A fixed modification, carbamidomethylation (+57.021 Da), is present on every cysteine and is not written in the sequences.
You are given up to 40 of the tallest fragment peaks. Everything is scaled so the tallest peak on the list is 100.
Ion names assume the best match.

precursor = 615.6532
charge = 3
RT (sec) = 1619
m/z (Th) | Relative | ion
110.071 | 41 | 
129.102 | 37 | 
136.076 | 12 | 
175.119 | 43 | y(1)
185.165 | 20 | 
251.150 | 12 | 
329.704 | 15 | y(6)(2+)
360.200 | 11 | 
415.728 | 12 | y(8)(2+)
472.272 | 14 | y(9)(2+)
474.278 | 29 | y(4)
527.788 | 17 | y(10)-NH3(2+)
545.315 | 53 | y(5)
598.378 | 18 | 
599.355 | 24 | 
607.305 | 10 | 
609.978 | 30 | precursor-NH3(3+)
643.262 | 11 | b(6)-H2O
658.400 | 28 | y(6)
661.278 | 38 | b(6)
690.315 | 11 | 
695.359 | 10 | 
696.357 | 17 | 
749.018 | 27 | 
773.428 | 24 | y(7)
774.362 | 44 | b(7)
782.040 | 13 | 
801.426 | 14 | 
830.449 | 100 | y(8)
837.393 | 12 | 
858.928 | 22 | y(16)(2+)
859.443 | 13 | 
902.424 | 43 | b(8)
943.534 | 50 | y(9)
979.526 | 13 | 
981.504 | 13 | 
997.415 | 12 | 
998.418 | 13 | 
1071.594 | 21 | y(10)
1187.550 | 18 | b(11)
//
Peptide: KDESNSIQLGDLAGNKR
Certainty: confident
Elemental formula: C75H129N25O29
Calculated monoisotopic mass: 1843.9388 Da
Precursor error: -0.6 ppm
Share of listed intensity explained: 64%
Backbone bonds with an ion: 10 of 16
Neutral mass: 1843.938 Da

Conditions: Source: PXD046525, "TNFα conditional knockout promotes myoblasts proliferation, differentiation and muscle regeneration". The biological material was derived from Mus musculus. Sample conditions: material: primary myoblasts; genotype: floxed control (Tnf flox); time: 2 days differentiation; extract: nuclear protein fraction. Proteins were cut into peptides with trypsin. Spectra were acquired by HCD fragmentation; the instrument was Orbitrap Exploris 480.